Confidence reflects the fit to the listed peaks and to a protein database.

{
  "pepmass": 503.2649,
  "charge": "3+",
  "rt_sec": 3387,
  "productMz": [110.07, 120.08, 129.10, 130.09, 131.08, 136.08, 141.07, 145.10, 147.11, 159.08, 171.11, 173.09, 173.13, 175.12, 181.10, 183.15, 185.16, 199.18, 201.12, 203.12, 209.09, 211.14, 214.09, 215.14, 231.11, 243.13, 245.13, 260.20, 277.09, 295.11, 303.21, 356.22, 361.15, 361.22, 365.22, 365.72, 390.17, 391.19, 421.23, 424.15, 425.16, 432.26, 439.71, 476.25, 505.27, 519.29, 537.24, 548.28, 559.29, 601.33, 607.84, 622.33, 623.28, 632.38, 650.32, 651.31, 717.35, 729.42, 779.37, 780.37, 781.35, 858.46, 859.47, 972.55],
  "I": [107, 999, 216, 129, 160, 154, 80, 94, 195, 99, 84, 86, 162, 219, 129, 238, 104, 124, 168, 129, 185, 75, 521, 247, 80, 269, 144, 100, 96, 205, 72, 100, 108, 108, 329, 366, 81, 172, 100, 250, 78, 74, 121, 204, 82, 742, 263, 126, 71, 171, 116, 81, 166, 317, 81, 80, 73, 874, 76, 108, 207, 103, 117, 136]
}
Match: FM(ox)ELLEPLSERK (99%)
Chemical formula: C67H110N16O21S
Mass error: -1.6 ppm
Bonds covered: 10 of 11
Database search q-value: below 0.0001
Species: Mus musculus
Measured neutral mass: 1506.773 Da
Marked peaks:
mz,ion
120.08,F immonium
729.42,y6
519.29,y4
365.22,y6^2
632.38,y5
243.13,internal EL
537.24,b4
424.15,b3
215.14,internal EL-CO
183.15,internal PL-CO
129.10,y1-H2O
295.11,b2
147.11,y1
201.12,internal LS
173.13,internal LS-CO
130.09,y1-NH3
858.46,y7
356.22,y6-H2O^2
421.23,y7-NH3^2
277.09,internal M(ox)E
650.32,b5
622.33,a5
390.17,internal M(ox)EL
231.11,b2-CH4SO
779.37,b6
211.14,internal PL
432.26,y3
303.21,y2

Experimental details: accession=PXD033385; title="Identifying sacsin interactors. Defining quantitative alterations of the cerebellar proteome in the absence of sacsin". Species listed for the study: Homo sapiens and Mus musculus. The sample: strain: C57BL/6; material: cerebellum; genotype: wild type; extract: whole tissue lysate (8 M urea); method: Orbitrap Exploris 480. The protease here was trypsin. Fragmentation | HCD.